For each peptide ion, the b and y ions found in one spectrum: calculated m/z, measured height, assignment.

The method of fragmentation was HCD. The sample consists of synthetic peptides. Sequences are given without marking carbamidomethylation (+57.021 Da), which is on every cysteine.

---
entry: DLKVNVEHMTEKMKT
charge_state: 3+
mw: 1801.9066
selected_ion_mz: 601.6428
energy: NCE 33
mz: [1134.53, 1066.54, 1005.49, 935.49, 868.43, 798.44, 787.91, 778.38, 737.39, 723.86, 712.86, 674.32, 669.39, 648.82, 636.34, 617.30, 584.29, 570.32, 567.77, 533.77, 507.30, 503.25, 468.25, 456.28, 434.72, 379.20, 357.21, 248.16, 229.12, 120.07]
intensity: [8.00, 5.00, 21.00, 8.00, 37.01, 29.00, 62.99, 17.00, 50.98, 100.00, 18.99, 43.99, 17.00, 6.00, 16.00, 11.00, 10.00, 29.00, 9.00, 10.00, 13.00, 36.01, 60.99, 34.01, 5.00, 17.00, 13.00, 60.99, 23.00, 34.01]
ion: ["y9", "b9", "y8", "b8", "y7", "b7", "y13^2", "b13^2", "y6", "y12^2", "b12^2", "y11^2", "b6", "b11^2", "y5", "y10^2", "b10^2", "b5", "y9^2", "b9^2", "y4", "y8^2", "b8^2", "b4", "y7^2", "y3", "b3", "y2", "b2", "y1"]

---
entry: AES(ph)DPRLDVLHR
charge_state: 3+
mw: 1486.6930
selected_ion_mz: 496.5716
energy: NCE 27
mz: [644.31, 560.81, 524.33, 503.30, 483.11, 425.26, 368.09, 312.18, 201.09, 175.12]
intensity: [10.00, 1.00, 2.00, 100.00, 5.00, 2.00, 1.00, 1.00, 10.00, 3.00]
ion: ["y10^2", "y9^2", "y4", "y8^2", "b4", "y3", "b3", "y2", "b2", "y1"]

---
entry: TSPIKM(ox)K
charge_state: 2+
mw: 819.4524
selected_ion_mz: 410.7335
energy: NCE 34
mz: [719.41, 632.38, 535.33, 527.32, 422.24, 360.21, 316.69, 294.15, 268.17, 189.09, 147.11]
intensity: [4.00, 66.99, 27.00, 2.00, 38.99, 18.01, 100.00, 37.99, 2.00, 38.99, 14.00]
ion: ["y6", "y5", "y4", "b5", "y3", "y6^2", "y5^2", "y2", "y4^2", "b2", "y1"]

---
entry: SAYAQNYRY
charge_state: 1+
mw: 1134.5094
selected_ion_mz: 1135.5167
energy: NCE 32
mz: [954.44, 814.38, 798.34, 743.35, 635.28, 615.29, 521.24, 501.25, 393.18, 338.18, 322.14]
intensity: [66.02, 10.00, 31.01, 13.00, 30.00, 14.00, 23.00, 28.00, 60.99, 20.00, 100.00]
ion: ["b8", "y6", "b7", "y5", "b6", "y4", "b5", "y3", "b4", "y2", "b3"]

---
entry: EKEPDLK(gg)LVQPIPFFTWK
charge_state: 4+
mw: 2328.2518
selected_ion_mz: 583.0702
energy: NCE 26
mz: [1036.56, 1035.57, 825.43, 752.92, 728.38, 712.35, 696.38, 688.39, 648.36, 647.85, 599.27, 583.82, 583.66, 581.31, 534.29, 518.29, 477.75, 464.59, 434.24, 432.24, 413.22, 387.19, 333.19]
intensity: [1.00, 2.00, 100.00, 3.00, 3.00, 3.00, 12.00, 1.00, 27.00, 45.00, 2.00, 7.00, 1.00, 3.00, 1.00, 1.00, 1.00, 9.00, 2.00, 7.00, 16.00, 3.00, 1.00]
ion: ["y16^2", "y8", "y6", "b12^2", "y5", "b6", "b11^2", "y11^2", "y15^3", "b10^2", "b5", "b9^2", "b14^3", "y4", "b8^2", "y8^2", "b7^2", "b11^3", "y3", "b10^3", "y6^2", "b3", "y2"]

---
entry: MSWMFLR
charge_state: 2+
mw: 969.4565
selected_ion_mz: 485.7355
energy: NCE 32
mz: [839.42, 752.39, 566.31, 435.27, 405.16, 376.70, 288.20, 219.08, 175.12]
intensity: [100.00, 93.99, 87.01, 54.98, 9.00, 3.00, 9.00, 20.00, 29.00]
ion: ["y6", "y5", "y4", "y3", "b3", "y5^2", "y2", "b2", "y1"]